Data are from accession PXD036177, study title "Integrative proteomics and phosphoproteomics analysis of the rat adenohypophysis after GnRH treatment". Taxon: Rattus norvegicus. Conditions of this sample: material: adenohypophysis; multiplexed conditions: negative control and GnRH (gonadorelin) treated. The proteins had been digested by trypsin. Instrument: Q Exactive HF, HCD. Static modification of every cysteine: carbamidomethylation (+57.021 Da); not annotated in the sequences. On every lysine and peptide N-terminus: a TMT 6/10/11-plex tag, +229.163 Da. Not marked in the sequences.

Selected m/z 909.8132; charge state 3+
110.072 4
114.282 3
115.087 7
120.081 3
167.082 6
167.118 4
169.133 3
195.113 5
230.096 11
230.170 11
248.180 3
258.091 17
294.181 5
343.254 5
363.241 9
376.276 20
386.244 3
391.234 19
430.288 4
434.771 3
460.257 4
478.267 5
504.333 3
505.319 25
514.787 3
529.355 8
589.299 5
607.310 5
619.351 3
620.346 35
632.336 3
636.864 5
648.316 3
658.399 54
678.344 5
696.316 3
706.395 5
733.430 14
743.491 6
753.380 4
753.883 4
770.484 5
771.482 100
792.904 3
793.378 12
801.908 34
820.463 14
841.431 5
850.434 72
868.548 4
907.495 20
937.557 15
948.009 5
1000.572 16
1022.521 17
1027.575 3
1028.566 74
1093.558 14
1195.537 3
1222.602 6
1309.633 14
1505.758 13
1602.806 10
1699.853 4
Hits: {"LSVEIPCPPPVSEADSSIDEK": 0.99}
Formula: C113[13C]8H197N25[15N]2O41S
Theoretical neutral mass: 2726.4090 Da
Error: +3.2 ppm
Share of listed intensity explained: 84%
Bond coverage: 18 of 20
Source protein: Microtubule-associated protein 2 (Map2, P15146)
Protein positions: 1176-1196
Order taken from the database: P6-C7, P10-V11
Fragment ions:
* 376.28 = y1
* 505.32 = y2
* 620.35 = y3
* 733.43 = y4
* 820.46 = y5
* 907.50 = y6
* 1022.52 = y7
* 1093.56 = y8
* 1222.60 = y9
* 1309.63 = y10
* 1505.76 = y12
* 753.38 = y12^2
* 1602.81 = y13
* 801.91 = y13^2
* 1699.85 = y14
* 850.43 = y14^2
* 343.25 = b1
* 430.29 = b2
* 529.36 = b3
* 658.40 = b4
* 771.48 = b5
* 1028.57 = b7
* 792.90 = y13-H2O^2
* 841.43 = y14-H2O^2
* 743.49 = a5
* 1000.57 = a7
* 167.12 = internal PP-CO
* 195.11 = internal PP
* 230.10 = internal PC-CO
* 258.09 = internal PC
* 294.18 = internal PPV
* 391.23 = internal PPPV
* 478.27 = internal PPPVS
* 607.31 = internal PPPVSE
* 648.32 = internal PCPPPV
* 230.17 = intact tag
* 753.88 = y12^2 13C